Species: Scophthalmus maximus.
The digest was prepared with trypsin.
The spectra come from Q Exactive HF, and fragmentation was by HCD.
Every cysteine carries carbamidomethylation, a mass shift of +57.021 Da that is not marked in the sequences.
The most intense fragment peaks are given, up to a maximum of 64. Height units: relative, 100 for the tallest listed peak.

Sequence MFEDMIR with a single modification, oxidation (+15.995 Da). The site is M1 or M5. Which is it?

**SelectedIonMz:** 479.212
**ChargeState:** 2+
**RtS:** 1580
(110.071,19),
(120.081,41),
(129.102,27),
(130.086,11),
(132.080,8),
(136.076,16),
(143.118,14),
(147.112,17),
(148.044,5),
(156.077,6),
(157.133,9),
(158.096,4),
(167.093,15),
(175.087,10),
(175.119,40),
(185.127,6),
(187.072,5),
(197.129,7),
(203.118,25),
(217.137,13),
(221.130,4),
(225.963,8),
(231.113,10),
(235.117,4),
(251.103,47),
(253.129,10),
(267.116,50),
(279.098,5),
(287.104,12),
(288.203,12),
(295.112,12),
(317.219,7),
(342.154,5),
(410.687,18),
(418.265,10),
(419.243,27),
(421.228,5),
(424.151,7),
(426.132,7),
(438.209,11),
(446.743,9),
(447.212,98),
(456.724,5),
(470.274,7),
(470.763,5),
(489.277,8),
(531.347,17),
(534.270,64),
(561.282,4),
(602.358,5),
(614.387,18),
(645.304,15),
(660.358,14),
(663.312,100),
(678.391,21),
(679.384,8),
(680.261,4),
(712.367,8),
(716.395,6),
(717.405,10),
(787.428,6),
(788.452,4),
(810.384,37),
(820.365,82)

Localized to M1: M[Oxidation]FEDMIR. Ion evidence (y4 at 534.270, y5 at 663.312 and y6 at 810.384) fits M1, not M5.

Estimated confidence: near certain, 99%
Labelled peaks:
ion	m/z
y5	663.312
p-CH4SO^2	447.212
y4	534.270
a2	267.116
immonium F	120.081
y1	175.119
y6	810.384
y3	419.243
y5-H2O	645.304
b2	295.112
y2	288.203
b2-CH4SO	231.113
b3	424.151